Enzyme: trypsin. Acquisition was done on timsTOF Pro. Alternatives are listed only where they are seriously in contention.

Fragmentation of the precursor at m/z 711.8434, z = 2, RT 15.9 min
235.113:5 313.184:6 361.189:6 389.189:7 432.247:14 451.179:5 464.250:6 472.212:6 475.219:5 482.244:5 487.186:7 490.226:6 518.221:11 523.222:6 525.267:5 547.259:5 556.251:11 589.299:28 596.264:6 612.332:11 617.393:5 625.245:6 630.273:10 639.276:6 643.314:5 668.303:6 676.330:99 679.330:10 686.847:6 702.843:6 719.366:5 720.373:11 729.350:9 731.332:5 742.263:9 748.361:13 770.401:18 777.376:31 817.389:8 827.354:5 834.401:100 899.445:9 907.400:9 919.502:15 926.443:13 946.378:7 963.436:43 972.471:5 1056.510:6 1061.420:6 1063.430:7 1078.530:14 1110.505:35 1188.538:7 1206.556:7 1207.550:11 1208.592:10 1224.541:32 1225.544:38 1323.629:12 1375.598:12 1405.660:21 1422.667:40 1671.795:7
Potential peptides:
1. VVNFEGTPDM[+15.9949]IGK | 99%
Calculated mass: 1421.6861 Da
Error: -9.7 ppm
Share of listed intensity explained: 57%
Backbone bonds with an ion: 8 of 12
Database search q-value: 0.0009
Matched peaks: 834.401 [y8] | 676.330 [y6] | 963.436 [y9] | 1225.544 [y11 isotope] | 1110.505 [y10] | 1224.541 [y11] | 777.376 [y7] | 589.299 [b5] | 770.401 [y8-CH4SO] | 1323.629 [y12] | 612.332 [y6-CH4SO] | 1207.550 [y11-H2O isotope] | 899.445 [y9-CH4SO] | 729.350 [b7-H2O] | 389.189 [y7^2+] | 1206.556 [y11-H2O] | 313.184 [b3] | 702.843 [precursor-H2O^2+] | 464.250 [y4] | 490.226 [int. VNFE]